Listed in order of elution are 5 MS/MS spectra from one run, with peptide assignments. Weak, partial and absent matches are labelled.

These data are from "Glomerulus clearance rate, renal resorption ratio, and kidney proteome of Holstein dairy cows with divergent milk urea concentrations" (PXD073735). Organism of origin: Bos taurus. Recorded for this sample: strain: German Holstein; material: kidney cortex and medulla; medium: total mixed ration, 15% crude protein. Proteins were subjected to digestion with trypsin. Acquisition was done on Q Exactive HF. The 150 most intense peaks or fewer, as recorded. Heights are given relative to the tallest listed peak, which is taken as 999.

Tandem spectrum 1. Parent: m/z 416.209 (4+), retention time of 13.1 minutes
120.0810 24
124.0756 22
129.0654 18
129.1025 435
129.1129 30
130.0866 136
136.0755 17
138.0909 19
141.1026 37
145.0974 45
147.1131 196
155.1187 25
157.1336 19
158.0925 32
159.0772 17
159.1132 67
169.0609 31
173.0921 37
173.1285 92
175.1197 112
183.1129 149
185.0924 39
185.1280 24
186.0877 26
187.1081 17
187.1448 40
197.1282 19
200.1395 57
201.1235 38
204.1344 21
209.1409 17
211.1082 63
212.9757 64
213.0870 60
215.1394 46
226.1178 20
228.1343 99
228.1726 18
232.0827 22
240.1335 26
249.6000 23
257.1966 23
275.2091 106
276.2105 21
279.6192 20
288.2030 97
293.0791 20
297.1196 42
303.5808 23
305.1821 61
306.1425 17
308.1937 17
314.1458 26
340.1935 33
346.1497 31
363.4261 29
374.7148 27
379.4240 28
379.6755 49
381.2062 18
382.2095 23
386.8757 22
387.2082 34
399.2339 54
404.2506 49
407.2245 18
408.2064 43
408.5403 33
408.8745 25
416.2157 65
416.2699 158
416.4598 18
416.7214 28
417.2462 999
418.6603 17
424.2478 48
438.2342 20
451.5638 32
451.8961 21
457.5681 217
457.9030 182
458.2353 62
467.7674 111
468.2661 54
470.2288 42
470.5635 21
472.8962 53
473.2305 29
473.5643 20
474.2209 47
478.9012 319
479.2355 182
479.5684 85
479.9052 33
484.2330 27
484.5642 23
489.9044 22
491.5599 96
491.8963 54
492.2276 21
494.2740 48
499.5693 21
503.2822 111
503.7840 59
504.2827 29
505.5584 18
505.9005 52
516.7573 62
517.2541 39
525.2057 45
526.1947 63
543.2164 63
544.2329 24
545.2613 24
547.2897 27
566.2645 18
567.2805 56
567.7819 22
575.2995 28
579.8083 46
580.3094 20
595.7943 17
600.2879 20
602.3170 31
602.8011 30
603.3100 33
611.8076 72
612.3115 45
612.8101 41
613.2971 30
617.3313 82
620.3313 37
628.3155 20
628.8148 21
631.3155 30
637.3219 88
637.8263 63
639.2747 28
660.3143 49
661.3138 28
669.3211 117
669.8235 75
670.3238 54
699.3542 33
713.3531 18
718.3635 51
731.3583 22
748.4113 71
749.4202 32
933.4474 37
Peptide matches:
#1 INPDEREEM[+15.9949]KVSAK | almost certain
Taxon: Bos taurus
Measured neutral mass: 1660.807 Da
Peaks accounted for: 129.1025 -> y1-H2O, 478.9012 -> y12+++, 147.1131 -> y1, 479.2355 -> y12+++ 13C, 130.0866 -> y1-NH3, 669.3211 -> y11++, 228.1343 -> b2, 637.3219 -> y11-CH4SO++, 479.5684 -> y12+++ 13C2, 669.8235 -> y11++ 13C, 611.8076 -> y10++, 637.8263 -> y11-CH4SO++ 13C, 211.1082 -> b2-NH3, 305.1821 -> y3, 200.1395 -> a2, 670.3238 -> y11++ 13C2, 660.3143 -> y11-H2O++, 404.2506 -> y4, 579.8083 -> y10-CH4SO++, 612.3115 -> y10++ 13C, 408.2064 -> y10+++, 612.8101 -> y10++ 13C2, 201.1235 -> y2-NH3, 408.5403 -> y10+++ 13C, 340.1935 -> y6++, 479.9052 -> y12+++ 13C3, 602.8011 -> y10-H2O++, 129.1129 -> imm(R), 547.2897 -> y9++, 408.8745 -> y10+++ 13C2, 544.2329 -> internal-EREE, 580.3094 -> y10-CH4SO++ 13C, 308.1937 -> y6-CH4SO++

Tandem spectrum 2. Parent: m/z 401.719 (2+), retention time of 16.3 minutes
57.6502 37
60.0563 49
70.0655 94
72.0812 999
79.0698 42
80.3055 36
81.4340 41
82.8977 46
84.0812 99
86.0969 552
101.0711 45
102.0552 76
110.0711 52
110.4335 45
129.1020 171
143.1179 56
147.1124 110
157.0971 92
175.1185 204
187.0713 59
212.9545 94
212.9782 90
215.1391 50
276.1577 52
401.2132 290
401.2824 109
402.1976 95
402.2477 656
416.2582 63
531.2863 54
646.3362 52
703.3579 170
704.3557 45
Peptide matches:
#1 VGEQLEK | about even
Measured neutral mass: 801.423 Da
Peaks accounted for: 72.0812 -> imm(V), 86.0969 -> imm(L/I), 129.1020 -> a2, 703.3579 -> y6, 147.1124 -> y1, 84.0812 -> imm(K-NH3), 157.0971 -> b2, 102.0552 -> imm(E), 187.0713 -> internal-GE, 276.1577 -> y2, 646.3362 -> y5, 704.3557 -> y6 13C, 101.0711 -> imm(Q)

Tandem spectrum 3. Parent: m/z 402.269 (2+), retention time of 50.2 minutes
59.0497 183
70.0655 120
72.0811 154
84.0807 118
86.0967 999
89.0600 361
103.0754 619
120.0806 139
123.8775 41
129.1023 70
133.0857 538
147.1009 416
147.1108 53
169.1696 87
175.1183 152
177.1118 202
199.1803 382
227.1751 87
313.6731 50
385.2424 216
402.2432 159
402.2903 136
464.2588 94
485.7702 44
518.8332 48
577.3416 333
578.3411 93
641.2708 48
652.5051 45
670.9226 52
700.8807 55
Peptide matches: unidentified
Measured neutral mass: 802.523 Da

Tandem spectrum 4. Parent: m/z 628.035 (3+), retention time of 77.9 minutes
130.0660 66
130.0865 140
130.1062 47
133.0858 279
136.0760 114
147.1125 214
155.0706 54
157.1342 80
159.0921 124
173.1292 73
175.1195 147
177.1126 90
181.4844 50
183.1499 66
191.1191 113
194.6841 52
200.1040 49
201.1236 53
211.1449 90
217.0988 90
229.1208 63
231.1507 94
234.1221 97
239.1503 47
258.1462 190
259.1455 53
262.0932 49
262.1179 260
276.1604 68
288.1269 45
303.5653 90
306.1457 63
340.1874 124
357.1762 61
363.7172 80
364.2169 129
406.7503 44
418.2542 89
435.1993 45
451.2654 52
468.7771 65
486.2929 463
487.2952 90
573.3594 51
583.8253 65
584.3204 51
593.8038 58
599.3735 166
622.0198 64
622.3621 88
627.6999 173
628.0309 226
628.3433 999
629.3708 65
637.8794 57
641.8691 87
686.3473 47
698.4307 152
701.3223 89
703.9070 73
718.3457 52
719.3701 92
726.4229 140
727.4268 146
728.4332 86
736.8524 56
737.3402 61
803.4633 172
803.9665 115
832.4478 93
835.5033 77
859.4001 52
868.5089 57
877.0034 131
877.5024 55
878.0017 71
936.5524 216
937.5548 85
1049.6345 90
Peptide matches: none found
Measured neutral mass: 1881.083 Da

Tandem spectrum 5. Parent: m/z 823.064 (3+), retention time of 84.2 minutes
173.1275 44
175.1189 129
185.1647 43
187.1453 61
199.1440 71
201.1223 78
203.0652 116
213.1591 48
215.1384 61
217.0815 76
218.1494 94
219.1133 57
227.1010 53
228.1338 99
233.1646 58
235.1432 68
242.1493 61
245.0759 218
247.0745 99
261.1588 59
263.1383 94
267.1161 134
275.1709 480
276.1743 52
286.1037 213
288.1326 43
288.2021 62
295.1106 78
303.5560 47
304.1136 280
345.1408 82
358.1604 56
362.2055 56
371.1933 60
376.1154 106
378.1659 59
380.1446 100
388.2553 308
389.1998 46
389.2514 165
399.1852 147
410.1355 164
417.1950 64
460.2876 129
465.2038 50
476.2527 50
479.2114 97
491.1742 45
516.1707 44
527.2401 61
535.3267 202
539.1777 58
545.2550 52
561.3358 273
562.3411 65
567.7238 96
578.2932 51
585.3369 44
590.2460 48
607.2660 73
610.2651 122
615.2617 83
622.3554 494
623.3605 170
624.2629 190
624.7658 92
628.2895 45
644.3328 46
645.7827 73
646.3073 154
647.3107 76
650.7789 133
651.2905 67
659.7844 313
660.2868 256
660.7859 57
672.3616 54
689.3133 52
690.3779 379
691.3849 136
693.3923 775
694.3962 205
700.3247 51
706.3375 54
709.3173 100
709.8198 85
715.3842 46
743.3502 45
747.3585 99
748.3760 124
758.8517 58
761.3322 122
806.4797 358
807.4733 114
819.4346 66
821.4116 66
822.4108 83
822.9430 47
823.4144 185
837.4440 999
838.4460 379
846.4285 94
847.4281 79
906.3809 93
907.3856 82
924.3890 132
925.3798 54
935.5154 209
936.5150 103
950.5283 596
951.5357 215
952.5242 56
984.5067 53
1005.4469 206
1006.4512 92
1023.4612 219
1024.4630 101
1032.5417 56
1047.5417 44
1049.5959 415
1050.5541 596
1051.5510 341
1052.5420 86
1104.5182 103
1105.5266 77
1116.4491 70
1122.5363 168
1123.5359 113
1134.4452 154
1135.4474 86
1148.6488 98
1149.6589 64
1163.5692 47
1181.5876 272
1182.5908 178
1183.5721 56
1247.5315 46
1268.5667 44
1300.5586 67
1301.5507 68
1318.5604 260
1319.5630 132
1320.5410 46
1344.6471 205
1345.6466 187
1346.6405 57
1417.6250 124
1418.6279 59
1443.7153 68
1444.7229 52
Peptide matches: unassigned
Measured neutral mass: 2466.170 Da
Seems to contain ions of: EDEDDKTVSDLAVVLFETATLR/3 at m/z 822.74, with 175.1189 -> y1, 245.0759 -> b2, 288.2021 -> y2, 389.2514 -> y3, 460.2876 -> y4, 561.3358 -> y5, 690.3779 -> y6, 837.4440 -> y7, 950.5283 -> y8, 1049.5959 -> y9, 1134.4452 -> b10, 1247.5315 -> b11, 1318.5604 -> b12, 1417.6250 -> b13